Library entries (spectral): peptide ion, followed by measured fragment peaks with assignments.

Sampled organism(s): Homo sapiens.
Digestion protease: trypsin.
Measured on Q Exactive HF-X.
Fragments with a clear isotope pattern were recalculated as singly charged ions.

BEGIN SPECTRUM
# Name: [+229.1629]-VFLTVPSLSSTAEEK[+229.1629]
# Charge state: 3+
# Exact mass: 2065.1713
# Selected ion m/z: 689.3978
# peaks
1. 110.071 [7]
2. 120.081 [9] [imm(F)]
3. 157.097 [13] [internal-PS-CO]
4. 167.081 [30] [internal-PS-H2O]
5. 171.076 [6]
6. 173.092 [7] [internal-TA]
7. 175.119 [6]
8. 185.092 [27] [internal-PS]
9. 201.123 [7] [internal-TV]
10. 213.015 [6]
11. 230.170 [56] [tag ion]
12. 258.109 [6]
13. 270.181 [6]
14. 280.166 [23] [internal-TVP-H2O]
15. 298.176 [10] [internal-TVP]
16. 301.244 [11] [a1]
17. 329.239 [29] [b1]
18. 367.197 [17]
19. 376.276 [66] [y1]
20. 385.208 [15] [internal-TVPS]
21. 476.307 [32] [b2]
22. 487.308 [7] [y2-H2O]
23. 505.318 [56] [y2]
24. 589.391 [47] [b3]
25. 616.350 [10] [y3-H2O]
26. 634.361 [66] [y3]
27. 646.414 [13]
28. 662.444 [6]
29. 672.428 [77] [b4-H2O]
30. 705.398 [49] [y4]
31. 761.512 [13] [a5]
32. 771.496 [59] [b5-H2O]
33. 789.507 [100] [b5]
34. 806.446 [22] [y5]
35. 857.456 [9]
36. 893.478 [20] [y6]
37. 944.489 [6]
38. 955.581 [21] [b7-H2O]
39. 973.591 [17] [b7]
40. 980.509 [21] [y7]
END SPECTRUM
Assignment confidence: secure

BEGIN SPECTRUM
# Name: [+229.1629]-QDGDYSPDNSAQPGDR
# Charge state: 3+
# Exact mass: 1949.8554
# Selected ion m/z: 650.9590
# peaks
1. 110.071 [8]
2. 136.076 [41] [imm(Y)]
3. 175.119 [43] [y1]
4. 185.092 [9] [internal-SP]
5. 210.025 [21]
6. 213.087 [19] [internal-PD]
7. 230.170 [20] [tag ion]
8. 248.180 [7]
9. 262.151 [18]
10. 272.172 [7]
11. 302.080 [7]
12. 313.657 [8]
13. 327.130 [10] [internal-PDN]
14. 358.228 [8] [b1]
15. 427.193 [18] [y4-NH3]
16. 444.220 [62] [y4]
17. 473.255 [15] [b2]
18. 529.256 [9]
19. 572.278 [10] [y5]
20. 619.338 [8]
21. 626.307 [22]
22. 643.316 [19] [y6]
23. 645.304 [100] [b4]
24. 690.305 [17]
25. 723.360 [51]
26. 730.348 [12] [y7]
27. 780.374 [10] [a5]
28. 808.367 [34] [b5]
29. 824.406 [8]
30. 844.390 [18] [y8]
31. 867.403 [7] [a6]
32. 868.406 [8]
33. 877.389 [17] [b6-H2O]
34. 895.399 [34] [b6]
35. 959.416 [15] [y9]
36. 1039.437 [7] [y10-NH3]
37. 1056.470 [17] [y10]
38. 1060.488 [8]
39. 1301.767 [46]
40. 1789.042 [9]
END SPECTRUM
Assignment confidence: secure